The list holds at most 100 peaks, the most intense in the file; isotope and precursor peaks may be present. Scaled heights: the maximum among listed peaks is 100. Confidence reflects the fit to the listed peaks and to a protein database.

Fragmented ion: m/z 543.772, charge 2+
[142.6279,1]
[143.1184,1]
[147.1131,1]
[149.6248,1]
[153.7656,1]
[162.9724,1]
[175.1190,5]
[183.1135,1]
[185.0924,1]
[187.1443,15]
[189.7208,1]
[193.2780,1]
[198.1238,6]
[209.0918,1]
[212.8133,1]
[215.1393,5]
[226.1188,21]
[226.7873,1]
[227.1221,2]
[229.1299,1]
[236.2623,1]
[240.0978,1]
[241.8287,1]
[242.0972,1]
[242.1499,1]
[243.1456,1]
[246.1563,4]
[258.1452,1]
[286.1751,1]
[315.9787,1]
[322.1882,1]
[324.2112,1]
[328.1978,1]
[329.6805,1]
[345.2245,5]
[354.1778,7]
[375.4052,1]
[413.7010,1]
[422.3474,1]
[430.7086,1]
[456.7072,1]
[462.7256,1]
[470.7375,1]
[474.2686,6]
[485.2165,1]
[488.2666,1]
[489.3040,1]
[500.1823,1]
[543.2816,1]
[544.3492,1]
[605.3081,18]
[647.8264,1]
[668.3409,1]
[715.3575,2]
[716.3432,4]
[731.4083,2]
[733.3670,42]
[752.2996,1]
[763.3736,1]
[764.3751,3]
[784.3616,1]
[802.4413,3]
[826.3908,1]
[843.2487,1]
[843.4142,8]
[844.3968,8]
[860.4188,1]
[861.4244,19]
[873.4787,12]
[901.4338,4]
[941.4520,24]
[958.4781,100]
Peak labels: 175.1190 y1, 246.1563 y2, 345.2245 y3, 474.2686 y4, 605.3081 y5, 733.3670 y6, 861.4244 y7, 958.4781 y8, 226.1188 b3, 354.1778 b4, 229.1299 y2-NH3, 328.1978 y3-NH3, 715.3575 y6-H2O, 716.3432 y6-NH3, 843.4142 y7-H2O, 844.3968 y7-NH3, 941.4520 y8-NH3, 470.7375 y8-H2O^2, 198.1238 a3, 485.2165 int PQQM, 227.1221 b3 iso1
ID: GAPQQMEVAR 99%
Modifications: none
Formula: C44H75N15O15S
Explained intensity: 81%
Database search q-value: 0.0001
Protein's organism: Mus musculus
Precursor neutral mass: 1085.529 Da
Residues whose order the peaks leave open: G1-A2

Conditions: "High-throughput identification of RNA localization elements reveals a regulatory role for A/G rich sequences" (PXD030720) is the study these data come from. The sample analysed here came from Mus musculus. Desthiobiotinylated in vitro transcribed RNA probes on streptavidin beads incubated with differentiated CAD or N2a cell lysate; eluates TCA-precipitated, microwave-assisted trypsin digestion; nanoAcquity UPLC with Q Exactive, HCD; MaxQuant label-free. Sample conditions: material: RNA pull-down eluate from differentiated neuronal cell lysate; extract: desthiobiotinylated RNA affinity purification. The digest was prepared with trypsin. The instrument was Q Exactive HF. Multiply charged fragments may be listed at their singly charged m/z, since the data were charge-deconvoluted.